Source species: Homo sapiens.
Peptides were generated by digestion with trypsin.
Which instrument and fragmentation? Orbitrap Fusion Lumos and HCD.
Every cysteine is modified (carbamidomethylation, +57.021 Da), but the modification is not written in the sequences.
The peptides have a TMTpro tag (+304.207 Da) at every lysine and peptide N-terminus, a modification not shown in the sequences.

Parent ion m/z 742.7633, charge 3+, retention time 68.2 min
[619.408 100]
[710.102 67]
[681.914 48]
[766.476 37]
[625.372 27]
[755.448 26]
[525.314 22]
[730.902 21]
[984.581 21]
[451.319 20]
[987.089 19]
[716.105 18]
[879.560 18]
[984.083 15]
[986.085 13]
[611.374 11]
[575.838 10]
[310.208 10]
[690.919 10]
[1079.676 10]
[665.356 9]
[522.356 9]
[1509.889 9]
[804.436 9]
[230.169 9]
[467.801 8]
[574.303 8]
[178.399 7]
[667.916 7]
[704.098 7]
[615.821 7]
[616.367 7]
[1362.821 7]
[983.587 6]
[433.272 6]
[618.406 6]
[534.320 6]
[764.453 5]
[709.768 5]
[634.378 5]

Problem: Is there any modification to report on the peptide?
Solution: Yes. To be listed: phosphorylation on S3.

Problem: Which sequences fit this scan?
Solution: QKS[Phospho]DTVLFPAK, confident

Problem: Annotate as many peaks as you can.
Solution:
  310.208 y3^2+
  433.272 b1
  451.319 y1
  467.801 b3-H3PO4^2+
  522.356 y2
  525.314 b4-H3PO4^2+
  574.303 b4^2+
  575.838 b5-H3PO4^2+
  615.821 b5-H2O^2+
  619.408 y3
  625.372 b6-H3PO4^2+
  665.356 b6-H2O^2+
  681.914 b7-H3PO4^2+
  710.102 prec-H3PO4^3+
  730.902 b7^2+
  755.448 b8-H3PO4^2+
  766.476 y4
  804.436 b8^2+
  879.560 y5
  1079.676 y7
  1362.821 b7-H3PO4
  1509.889 b8-H3PO4

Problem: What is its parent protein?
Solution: Protein DBF4 homolog A (DBF4, Q9UBU7), residues 506 to 516.